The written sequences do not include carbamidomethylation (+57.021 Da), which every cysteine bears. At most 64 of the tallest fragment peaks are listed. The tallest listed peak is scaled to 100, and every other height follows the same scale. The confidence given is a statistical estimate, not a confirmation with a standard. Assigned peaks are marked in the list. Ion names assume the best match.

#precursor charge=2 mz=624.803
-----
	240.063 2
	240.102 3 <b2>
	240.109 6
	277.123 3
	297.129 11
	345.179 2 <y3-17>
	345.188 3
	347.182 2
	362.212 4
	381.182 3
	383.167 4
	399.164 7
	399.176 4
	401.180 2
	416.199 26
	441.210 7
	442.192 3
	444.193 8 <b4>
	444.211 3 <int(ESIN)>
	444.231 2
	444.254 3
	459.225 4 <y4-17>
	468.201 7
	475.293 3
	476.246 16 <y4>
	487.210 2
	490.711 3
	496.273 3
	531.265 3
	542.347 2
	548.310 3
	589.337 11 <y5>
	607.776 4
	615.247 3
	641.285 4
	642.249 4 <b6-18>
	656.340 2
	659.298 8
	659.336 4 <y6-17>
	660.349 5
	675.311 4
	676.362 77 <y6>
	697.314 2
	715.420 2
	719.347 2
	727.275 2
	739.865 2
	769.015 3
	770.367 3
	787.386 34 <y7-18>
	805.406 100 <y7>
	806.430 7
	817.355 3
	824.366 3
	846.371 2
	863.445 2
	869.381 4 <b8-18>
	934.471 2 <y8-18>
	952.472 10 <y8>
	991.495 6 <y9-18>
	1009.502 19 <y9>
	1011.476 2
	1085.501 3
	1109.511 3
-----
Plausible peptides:
#1 [Gln->pyro-Glu]-QQGFESINQSK, high
Chemical formula: C53H81N15O20
Calculated monoisotopic mass: 1247.5782 Da
Matched intensity: 62%
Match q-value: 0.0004

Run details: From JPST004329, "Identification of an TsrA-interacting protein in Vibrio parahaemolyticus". Conditions of this sample: organism: Vibrio parahaemolyticus; strain: RIMD2210633. Enzyme: trypsin.